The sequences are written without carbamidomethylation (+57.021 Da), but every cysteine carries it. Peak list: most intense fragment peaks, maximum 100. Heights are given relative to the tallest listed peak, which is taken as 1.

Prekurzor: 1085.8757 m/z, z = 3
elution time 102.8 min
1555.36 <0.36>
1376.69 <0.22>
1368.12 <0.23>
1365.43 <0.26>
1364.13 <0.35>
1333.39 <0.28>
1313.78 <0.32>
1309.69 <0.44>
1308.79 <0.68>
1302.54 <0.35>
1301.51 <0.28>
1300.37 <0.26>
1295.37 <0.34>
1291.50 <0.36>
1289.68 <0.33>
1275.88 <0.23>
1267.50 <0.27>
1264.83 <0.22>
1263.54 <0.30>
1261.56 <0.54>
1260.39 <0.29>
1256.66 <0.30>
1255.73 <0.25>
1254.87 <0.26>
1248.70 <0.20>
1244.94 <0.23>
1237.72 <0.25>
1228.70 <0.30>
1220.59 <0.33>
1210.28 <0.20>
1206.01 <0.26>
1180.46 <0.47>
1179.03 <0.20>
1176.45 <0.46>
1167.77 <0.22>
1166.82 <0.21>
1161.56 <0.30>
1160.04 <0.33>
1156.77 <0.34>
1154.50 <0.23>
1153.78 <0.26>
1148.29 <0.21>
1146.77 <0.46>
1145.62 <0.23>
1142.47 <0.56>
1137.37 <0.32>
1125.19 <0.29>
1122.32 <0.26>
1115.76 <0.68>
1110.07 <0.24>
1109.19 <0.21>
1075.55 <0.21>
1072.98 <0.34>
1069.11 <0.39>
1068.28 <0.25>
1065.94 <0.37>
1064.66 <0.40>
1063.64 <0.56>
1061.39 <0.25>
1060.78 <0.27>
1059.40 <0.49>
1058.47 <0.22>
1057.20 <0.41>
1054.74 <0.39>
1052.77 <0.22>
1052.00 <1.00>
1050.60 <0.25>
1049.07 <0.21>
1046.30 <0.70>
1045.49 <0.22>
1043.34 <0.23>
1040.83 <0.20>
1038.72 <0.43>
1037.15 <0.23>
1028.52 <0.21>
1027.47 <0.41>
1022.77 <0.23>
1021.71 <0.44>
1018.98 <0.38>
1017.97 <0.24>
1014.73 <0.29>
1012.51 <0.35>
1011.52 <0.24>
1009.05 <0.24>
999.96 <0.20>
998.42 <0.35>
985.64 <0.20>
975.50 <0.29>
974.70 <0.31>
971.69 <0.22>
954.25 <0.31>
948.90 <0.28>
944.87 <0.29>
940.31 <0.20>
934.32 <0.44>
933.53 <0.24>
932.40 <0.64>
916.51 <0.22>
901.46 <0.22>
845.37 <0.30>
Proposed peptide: YSEFLPTMQSAQALVTQVDTLSNDIDQLK
Reliability: 90%
Matched intensity: 15%
Cleavages seen: 9 of 28
Protein match: Centromere/kinetochore protein zw10 homolog (Zw10, O54692)
Residues: 46-74
Taxon: Mus musculus
Residues the ladder does not order: Y1-L5, T7-A13, L14-V18, N23-L28
Assignments: y7 = 845.37 | y16^2 = 901.46 | y8 = 932.40 | y8 iso1 = 933.53 | b18^2 = 998.42 | y9 = 1045.49 | y10 = 1146.77 | b22^2 = 1206.01 | y23^2 = 1260.39 | y11 = 1261.56 | y24^2 = 1308.79 | y25^2 or b12-H2O = 1365.43 | b28^2 = 1555.36

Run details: Organism(s): Mus musculus. Sample conditions: material: pulmonary artery smooth muscle cells; treatment: hypoxia. The digestion used trypsin. The spectra were recorded on Orbitrap Fusion ETD. Low-resolution MS/MS; allow 0.5 m/z on fragment masses.